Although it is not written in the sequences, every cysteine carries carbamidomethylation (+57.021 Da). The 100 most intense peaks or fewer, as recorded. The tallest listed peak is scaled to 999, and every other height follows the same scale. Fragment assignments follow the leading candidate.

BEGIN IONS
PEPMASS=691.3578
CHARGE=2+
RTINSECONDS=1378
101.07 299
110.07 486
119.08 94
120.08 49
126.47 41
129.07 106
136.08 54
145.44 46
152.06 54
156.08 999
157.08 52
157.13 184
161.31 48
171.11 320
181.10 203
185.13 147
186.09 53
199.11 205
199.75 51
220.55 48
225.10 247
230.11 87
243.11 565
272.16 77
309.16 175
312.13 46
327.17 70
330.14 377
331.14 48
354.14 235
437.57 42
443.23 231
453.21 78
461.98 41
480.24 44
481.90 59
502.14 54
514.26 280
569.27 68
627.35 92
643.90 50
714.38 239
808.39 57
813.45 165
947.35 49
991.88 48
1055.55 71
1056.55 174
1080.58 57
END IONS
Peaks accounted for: 156.08 -> y1 +H | 243.11 -> y2 +S | 330.14 -> y3 +S | 443.23 -> y4 +L | 514.26 -> y5 +A | 627.35 -> y6 +I | 714.38 -> y7 +S | 813.45 -> y8 +V | 1055.55 -> y11 +GGQ | 199.11 -> b2 +PT | 327.17 -> b3 +Q | 569.27 -> b6 +GGQ | 225.10 -> y2-H2O | 312.13 -> y3-H2O | 181.10 -> b2-H2O | 309.16 -> b3-H2O | 171.11 -> a2 | 157.13 -> internal-IA-CO | 185.13 -> internal-IA | 186.09 -> internal-QG | 230.11 -> internal-TQ | 272.16 -> internal-SIA | 101.07 -> imm(Q) | 110.07 -> imm(H) | 157.08 -> y1 isotope | 331.14 -> y3 isotope
Proposed sequence: PTQGGQVSIALSSH - secure
Modifications: none
Chemical formula: C58H96N18O21
Calculated mass: 1380.6997 Da
Precursor mass error: +0.9 ppm
Protein match: Klotho (KL, Q9UEF7)
Organism: Homo sapiens

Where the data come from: The specimen is from Homo sapiens. Tissue/cell lysates in RIPA, 50 ug run on SDS-PAGE, 75-150 kDa band excised, in-gel trypsin digestion without alkylation, nanoLC Dionex Ultimate 3000 with Q Exactive PRM. The spectra were recorded with HCD fragmentation.